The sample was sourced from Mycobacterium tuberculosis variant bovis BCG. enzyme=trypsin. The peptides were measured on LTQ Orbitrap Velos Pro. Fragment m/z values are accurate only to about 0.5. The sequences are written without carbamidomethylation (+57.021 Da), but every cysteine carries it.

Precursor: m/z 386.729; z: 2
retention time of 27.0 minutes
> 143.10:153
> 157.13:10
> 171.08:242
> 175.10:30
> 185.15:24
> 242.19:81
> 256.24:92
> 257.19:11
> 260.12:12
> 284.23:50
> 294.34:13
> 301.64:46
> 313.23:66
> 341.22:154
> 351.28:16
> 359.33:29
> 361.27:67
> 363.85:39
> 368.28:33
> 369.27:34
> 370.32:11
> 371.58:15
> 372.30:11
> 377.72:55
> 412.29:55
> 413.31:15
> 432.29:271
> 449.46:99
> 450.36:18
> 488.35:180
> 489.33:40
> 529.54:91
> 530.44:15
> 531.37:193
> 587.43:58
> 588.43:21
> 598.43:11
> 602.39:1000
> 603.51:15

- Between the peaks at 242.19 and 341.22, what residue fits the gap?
  Observed 99.03, residue mass 99.07, matched to valine (V).

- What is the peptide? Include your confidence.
  AVAVAWR
Certainty: very strong

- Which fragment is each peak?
  175.10 = y1; 361.27 = y2; 432.29 = y3; 531.37 = y4; 602.39 = y5; 301.64 = y5^2; 171.08 = b2; 242.19 = b3; 341.22 = b4; 412.29 = b5; 143.10 = a2; 313.23 = a4; 377.72 = prec-18^2; 413.31 = b5+i; 603.51 = y5+i

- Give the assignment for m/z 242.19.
  The m/z 242.19 peak is b3, meaning the first 3 residues (AVA), charge 1+.

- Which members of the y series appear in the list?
  y1, y2, y3, y4 and y5.